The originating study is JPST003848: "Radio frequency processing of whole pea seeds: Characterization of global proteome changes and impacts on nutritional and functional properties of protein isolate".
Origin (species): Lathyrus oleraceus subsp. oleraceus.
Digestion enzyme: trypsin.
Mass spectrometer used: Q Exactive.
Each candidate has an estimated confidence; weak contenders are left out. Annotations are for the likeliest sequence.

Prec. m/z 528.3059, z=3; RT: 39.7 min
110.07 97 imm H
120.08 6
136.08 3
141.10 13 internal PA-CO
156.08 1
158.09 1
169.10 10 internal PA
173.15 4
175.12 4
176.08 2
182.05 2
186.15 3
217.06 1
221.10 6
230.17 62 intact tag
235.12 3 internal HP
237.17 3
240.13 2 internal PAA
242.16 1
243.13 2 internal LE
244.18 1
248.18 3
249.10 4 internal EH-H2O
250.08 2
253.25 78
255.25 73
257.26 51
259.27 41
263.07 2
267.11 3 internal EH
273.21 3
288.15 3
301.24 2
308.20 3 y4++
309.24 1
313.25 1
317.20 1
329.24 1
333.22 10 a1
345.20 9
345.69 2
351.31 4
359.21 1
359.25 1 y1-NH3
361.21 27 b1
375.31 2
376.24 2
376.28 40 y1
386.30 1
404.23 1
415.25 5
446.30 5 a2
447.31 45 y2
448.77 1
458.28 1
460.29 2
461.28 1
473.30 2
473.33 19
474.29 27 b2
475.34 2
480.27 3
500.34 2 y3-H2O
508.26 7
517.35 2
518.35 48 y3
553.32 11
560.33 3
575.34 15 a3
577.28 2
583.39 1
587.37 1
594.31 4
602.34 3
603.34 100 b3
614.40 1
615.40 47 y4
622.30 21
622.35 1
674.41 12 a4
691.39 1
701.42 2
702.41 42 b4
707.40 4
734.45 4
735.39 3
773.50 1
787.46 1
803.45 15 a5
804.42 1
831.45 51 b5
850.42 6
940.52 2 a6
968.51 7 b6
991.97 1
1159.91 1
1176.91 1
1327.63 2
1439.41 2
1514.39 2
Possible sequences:
#1 [TMT6plex]-MLEVEHPAAK[TMT6plex] 0.99
Mods: a TMT 6/10/11-plex tag on the N-terminus and a TMT 6/10/11-plex tag on K10 | Bonds covered: 9 of 9 | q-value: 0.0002 | Source protein: T-complex protein 1 subunit alpha (KIW84_071694, A0A9D4VIY4) | Organism: Pisum sativum | Observed mass: 1581.896 Da | Stretches of unproven order: none